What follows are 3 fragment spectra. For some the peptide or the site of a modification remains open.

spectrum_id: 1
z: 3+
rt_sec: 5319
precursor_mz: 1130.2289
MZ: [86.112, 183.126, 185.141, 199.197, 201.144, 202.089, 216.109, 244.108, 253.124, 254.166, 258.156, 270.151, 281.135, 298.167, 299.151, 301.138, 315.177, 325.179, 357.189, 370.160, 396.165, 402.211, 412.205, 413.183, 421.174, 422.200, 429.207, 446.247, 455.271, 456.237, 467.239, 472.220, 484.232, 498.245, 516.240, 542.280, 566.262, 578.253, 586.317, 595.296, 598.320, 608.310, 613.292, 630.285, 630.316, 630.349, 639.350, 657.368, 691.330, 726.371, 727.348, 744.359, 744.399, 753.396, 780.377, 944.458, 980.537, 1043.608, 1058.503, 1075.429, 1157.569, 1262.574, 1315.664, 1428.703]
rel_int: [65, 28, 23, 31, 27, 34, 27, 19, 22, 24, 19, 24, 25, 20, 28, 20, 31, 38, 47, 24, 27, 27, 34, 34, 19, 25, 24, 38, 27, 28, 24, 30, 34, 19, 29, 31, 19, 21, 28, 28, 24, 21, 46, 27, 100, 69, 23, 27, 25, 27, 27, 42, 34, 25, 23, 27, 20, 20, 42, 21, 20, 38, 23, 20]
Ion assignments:
  630.32 y6
  613.29 y6-17
  1058.50 y10
  744.36 y7
  446.25 y4
  325.18 internal-LNP
  1262.57 b12
  744.40 b7
  315.18 y3-17
  516.24 y5-17
  657.37 b6
  726.37 b7-18
  727.35 b7-17
  944.46 y9
  429.21 y4-17
  1315.66 y13
  639.35 b6-18
  1157.57 y11
  1428.70 y14
  421.17 internal-SAFD
Peptide candidates: {"LLSNTQSAFDQGIALSSNIISAVNSLNPSNNAK": "very likely, 90%"}
Molecular formula: C144H238N42O52; Precursor mass error: -18.3 ppm; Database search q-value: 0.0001; Source protein: Hop family outer membrane protein HopL (hopL, A0AAW8XG43)

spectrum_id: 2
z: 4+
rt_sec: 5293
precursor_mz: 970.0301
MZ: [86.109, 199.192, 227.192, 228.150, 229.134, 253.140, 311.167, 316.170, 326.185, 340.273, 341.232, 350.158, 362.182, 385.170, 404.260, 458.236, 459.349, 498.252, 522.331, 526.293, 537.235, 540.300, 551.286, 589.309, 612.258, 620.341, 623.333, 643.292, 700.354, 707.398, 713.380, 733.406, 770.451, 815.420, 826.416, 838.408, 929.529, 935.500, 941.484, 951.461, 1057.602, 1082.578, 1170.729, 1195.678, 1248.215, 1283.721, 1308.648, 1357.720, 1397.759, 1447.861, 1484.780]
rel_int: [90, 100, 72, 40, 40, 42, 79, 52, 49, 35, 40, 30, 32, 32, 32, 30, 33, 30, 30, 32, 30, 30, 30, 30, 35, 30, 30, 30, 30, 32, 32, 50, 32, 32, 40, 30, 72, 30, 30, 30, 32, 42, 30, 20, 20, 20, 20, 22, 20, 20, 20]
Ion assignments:
  929.53 y9
  733.41 y7
  815.42 y8-17
  404.26 y4
  770.45 y15^2+
  1057.60 y10
  620.34 y6
  1170.73 y11
  1195.68 b10
Peptide candidates: {"IILFIDEIHTLLGAGSSNAGSLDAANILKPVLTDGSLK": "toss-up, 60%"}

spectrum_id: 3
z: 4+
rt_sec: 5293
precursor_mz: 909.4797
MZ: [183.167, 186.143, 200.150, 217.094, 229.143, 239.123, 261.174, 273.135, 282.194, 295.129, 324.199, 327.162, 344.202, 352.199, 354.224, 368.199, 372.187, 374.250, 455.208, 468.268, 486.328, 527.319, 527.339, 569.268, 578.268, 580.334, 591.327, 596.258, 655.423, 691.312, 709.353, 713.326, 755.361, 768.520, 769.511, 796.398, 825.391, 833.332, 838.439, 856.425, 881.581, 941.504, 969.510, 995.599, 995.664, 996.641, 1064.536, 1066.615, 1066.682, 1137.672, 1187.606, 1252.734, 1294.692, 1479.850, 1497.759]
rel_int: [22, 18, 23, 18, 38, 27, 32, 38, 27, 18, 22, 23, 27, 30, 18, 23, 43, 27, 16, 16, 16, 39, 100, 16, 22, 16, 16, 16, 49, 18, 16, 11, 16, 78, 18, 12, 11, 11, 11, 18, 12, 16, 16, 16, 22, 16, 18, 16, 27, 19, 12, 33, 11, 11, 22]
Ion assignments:
  527.34 y5
  768.52 y7
  655.42 y6
  372.19 b4
  1252.73 y12
  352.20 internal-IHT
  1066.68 y10
  995.66 y9
  1137.67 y11
  769.51 y7 isotope
  580.33 b6-18
  881.58 y8
  1479.85 y15-18
Peptide candidates: {"SANVILFIDEIHTIVGAGASEGGMDAANILKPALAR": "very likely, 90%"}
Molecular formula: C160H264N44O50S; Precursor mass error: -8.0 ppm; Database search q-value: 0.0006; Source protein: Chaperone protein ClpB (clpB, P71404)

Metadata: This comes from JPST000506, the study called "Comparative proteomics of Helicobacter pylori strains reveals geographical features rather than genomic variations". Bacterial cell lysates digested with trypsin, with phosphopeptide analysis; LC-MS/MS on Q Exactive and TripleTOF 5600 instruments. Conditions of this sample: organism: Helicobacter pylori. For digestion, trypsin was used.